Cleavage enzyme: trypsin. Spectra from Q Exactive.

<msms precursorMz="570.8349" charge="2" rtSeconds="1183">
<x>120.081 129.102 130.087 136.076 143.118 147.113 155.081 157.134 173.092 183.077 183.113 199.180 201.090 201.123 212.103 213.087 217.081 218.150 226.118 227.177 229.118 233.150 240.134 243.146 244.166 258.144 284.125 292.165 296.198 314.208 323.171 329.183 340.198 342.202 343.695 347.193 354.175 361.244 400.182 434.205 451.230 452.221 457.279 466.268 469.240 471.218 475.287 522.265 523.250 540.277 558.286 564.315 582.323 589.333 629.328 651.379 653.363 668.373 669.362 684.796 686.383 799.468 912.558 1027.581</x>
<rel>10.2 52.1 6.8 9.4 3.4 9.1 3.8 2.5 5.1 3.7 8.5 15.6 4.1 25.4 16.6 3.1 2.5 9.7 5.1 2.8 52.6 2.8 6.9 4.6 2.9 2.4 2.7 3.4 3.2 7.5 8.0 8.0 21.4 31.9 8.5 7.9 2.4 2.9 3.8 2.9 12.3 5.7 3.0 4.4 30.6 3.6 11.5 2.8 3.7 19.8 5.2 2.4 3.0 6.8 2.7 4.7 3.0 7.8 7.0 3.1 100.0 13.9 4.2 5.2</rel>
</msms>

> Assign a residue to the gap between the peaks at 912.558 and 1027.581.
The residue matching the gap of 115.023 is aspartate (D), residue mass 115.027.

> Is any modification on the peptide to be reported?
None.

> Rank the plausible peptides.
IDIIPNKEAK
P(correct): 99%

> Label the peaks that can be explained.
686.383	y6
229.118	b2
129.102	y1-H2O
342.202	b3
469.240	int(PNKE)
201.123	a2
340.198	int(PNK)
540.277	int(PNKEA)
212.103	int(PN)
199.180	int(II-CO)
799.468	y7
475.287	y4
218.150	y2
147.113	y1
343.695	y6^2
329.183	y3-H2O
347.193	y3
668.373	y6-H2O
314.208	a3
669.362	y6-NH3
240.134	int(KE-H2O)
130.087	y1-NH3
589.333	y5
1027.581	y9
243.146	int(NK)
912.558	y8
457.279	y4-H2O
227.177	int(II)
258.144	int(KE)